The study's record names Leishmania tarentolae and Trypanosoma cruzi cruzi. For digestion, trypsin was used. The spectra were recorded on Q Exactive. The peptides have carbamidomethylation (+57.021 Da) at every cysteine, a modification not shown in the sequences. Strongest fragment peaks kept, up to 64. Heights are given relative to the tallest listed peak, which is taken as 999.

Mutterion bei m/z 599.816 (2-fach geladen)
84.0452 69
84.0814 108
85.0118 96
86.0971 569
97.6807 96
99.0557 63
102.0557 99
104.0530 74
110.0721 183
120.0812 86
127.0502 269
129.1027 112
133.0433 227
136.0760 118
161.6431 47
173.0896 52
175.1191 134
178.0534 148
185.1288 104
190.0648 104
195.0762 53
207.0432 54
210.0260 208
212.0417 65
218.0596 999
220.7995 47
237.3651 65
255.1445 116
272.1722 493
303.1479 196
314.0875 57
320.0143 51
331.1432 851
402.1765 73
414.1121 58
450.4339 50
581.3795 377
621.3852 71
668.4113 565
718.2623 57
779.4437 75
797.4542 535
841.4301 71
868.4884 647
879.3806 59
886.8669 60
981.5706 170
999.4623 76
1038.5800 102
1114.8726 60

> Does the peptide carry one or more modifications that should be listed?
No.

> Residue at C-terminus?
Arginine (R).

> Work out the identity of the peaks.
y1 +R 175.12, y2 +P 272.17, y5 +PLV 581.38, y6 +S 668.41, y7 +E 797.45, y8 +A 868.49, y9 +L 981.57, y10 +G 1038.58, b2 +CG 218.06, b3 +L 331.14, b4 +A 402.18, y2-NH3 255.14, y7-H2O 779.44, a1 133.04, a2 190.06, a3 303.15, int LA 185.13, E-H2O immonium 84.05, L/I immonium 86.10, E immonium 102.06

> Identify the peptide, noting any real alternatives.
CGLAESPLVPR
Match probability: 99%

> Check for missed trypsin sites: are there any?
No.